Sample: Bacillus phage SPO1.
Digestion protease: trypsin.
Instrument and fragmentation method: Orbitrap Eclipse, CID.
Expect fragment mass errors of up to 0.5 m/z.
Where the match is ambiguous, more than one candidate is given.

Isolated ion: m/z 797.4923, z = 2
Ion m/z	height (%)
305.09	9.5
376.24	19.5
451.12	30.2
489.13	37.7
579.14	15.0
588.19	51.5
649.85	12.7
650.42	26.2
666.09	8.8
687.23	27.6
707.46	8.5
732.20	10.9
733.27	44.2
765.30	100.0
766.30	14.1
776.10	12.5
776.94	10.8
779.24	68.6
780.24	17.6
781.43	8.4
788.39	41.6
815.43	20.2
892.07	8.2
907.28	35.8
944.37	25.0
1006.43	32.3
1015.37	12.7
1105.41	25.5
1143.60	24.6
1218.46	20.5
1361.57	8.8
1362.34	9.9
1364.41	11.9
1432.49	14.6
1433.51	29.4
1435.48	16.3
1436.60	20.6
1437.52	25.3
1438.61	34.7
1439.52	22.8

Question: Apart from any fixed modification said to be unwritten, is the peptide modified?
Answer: Yes, specifically a TMTpro tag on the N-terminus and a TMTpro tag on K9.

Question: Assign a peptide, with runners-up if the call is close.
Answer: [TMTpro]-AIVVQEAQK[TMTpro] [99%]

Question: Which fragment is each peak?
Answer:
y(1) 451.12
y(2) 579.14
y(3) 650.42
y(4) 779.24
y(5) 907.28
y(6) 1006.43
y(7) 1105.41
y(8) 1218.46
b(1) 376.24
b(2) 489.13
b(3) 588.19
b(4) 687.23
b(5) 815.43
b(6) 944.37
b(7) 1015.37
b(8) 1143.60
precursor-18^2+ 788.39
y(4) 13C 780.24

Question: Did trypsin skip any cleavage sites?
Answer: No, none.

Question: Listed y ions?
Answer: y1, y2, y3, y4, y5, y6, y7 and y8.

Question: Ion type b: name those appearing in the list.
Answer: b1, b2, b3, b4, b5, b6, b7 and b8.